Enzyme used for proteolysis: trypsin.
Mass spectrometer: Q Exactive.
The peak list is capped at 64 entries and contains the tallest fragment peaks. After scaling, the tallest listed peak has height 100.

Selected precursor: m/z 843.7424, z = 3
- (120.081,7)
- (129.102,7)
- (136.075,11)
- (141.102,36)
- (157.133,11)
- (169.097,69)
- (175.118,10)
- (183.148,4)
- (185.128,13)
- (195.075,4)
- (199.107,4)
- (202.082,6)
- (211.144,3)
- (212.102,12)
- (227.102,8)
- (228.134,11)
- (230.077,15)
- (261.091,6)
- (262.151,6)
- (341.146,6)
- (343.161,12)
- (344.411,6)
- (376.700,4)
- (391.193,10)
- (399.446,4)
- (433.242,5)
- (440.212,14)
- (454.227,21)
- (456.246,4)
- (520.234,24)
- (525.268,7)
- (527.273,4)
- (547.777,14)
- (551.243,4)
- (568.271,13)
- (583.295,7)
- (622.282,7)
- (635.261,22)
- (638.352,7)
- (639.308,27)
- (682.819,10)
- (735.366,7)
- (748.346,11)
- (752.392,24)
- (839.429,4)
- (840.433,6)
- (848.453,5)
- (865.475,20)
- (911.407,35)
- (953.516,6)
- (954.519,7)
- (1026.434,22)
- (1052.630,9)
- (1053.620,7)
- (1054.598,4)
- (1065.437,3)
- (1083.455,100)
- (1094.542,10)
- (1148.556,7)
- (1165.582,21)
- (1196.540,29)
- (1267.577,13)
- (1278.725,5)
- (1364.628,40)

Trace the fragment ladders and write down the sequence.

In neutral form, the 3+ precursor at m/z 843.7424 has a mass of 2528.205 Da.

The y ladder begins at 19.018 (water plus a proton) and is read from the C-terminus:
y1 175.118: +156.100 = R
y2 262.151: +87.033 = S
y3 391.193: +129.042 = E
y4 520.234: +129.041 = E
y5 635.261: +115.027 = D
y6 748.346: +113.085 = L/I
y7 911.407: +163.061 = Y
y8 1026.434: +115.027 = D
y9 1083.455: +57.021 = G
y10 1196.540: +113.085 = L/I
y11 1267.577: +71.037 = A
y12 1364.628: +97.051 = P
MH+ minus the last y ion: 1164.58 = unidentified residues

We read the b series from the N-terminus, starting from a proton (1.007):
b2 212.102: +211.095 = possibly N + P
b3 341.146: +129.044 = E
b4 440.212: +99.066 = V
b5 568.271: +128.059 = Q
b6 639.308: +71.037 = A
b7 752.392: +113.084 = L/I
b8 865.475: +113.083 = L/I
b10 1094.542: +229.067 = possibly D + N
b11 1165.582: +71.040 = A

These steps get as far as (211.095 Da)EVQALL(229.067 Da)APALGDYLDEESR, leaving the gaps open. Any L could be I.

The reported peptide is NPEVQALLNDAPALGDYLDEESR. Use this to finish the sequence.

The gap of 211.095 is NP, calculated 211.096.
The gap of 229.067 is ND, calculated 229.070.
The peptide's calculated mass is 2528.203 Da.

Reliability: 99%
Fragment matches: 1083.455 y9 | 169.097 int(AP) | 1364.628 y12 | 141.102 int(AP-CO) | 911.407 y7 | 1196.540 y10 | 639.308 b6 | 520.234 y4 | 752.392 b7 | 635.261 y5 | 1026.434 y8 | 454.227 int(PEVQ) | 1165.582 b11 | 865.475 b8 | 230.077 int(ND) | 440.212 b4 | 1267.577 y11 | 185.128 int(AL) | 568.271 b5 | 212.102 b2 | 343.161 int(LND) | 748.346 y6 | 157.133 int(AL-CO) | 228.134 int(VQ) | 136.075 imm. Y | 682.819 y12^2+ | 175.118 y1 | 1094.542 b10 | 391.193 y3 | 227.102 int(PE) | 1148.556 b11-NH3 | 622.282 b6-NH3 | 525.268 int(PEVQA) | 638.352 int(PEVQAL) | 735.366 b7-NH3 | 262.151 y2 | 341.146 b3 | 202.082 int(ND-CO) | 848.453 b8-NH3 | 456.246 int(LLND) | 199.107 int(PE-CO) | 551.243 b5-NH3 | 195.075 b2-NH3 | 1065.437 y9-H2O